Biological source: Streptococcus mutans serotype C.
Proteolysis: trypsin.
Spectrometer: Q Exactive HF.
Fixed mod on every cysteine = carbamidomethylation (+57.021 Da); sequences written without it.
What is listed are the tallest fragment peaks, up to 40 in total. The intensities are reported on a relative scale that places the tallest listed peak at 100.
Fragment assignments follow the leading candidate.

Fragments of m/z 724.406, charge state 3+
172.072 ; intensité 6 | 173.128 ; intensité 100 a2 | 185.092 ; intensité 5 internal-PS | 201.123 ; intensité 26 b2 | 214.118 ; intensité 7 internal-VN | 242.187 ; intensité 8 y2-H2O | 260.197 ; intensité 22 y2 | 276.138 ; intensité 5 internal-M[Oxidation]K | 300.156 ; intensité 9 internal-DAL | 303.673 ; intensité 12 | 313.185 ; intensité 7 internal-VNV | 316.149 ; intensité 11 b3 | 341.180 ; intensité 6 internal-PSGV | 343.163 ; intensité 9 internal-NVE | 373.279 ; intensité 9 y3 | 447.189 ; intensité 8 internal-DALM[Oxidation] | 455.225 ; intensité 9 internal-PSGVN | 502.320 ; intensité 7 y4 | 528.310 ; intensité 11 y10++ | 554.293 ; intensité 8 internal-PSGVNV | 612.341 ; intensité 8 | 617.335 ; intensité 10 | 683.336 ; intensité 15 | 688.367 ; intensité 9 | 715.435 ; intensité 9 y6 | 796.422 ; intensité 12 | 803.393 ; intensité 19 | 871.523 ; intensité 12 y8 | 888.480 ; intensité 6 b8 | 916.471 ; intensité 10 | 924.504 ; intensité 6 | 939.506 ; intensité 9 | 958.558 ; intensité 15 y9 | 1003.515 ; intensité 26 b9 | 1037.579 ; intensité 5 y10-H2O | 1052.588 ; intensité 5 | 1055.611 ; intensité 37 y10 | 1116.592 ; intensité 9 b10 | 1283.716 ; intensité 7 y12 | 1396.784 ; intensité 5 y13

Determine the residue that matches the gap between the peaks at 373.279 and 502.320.
They sit 129.041 apart, and that matches glutamate (E) (residue mass 129.043).

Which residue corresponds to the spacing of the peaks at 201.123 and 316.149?
Difference 115.026, in line with aspartate (D) (residue mass 115.027).

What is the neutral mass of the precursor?
Neutral mass: 2170.196 Da; formula: (m/z − 1.00728) × 3.

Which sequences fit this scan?
TVDALM[Oxidation]KLDLPSGVNVEIKL
Confidence: 0.99

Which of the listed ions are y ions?
y2, y3, y4, y6, y8, y9, y10, y12 and y13.

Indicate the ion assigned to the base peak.
m/z 173.128 represents a2, namely the first 2 residues (TV), charge 1+, minus CO.

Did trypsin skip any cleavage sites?
The sequence shows 2: after K7 and K19.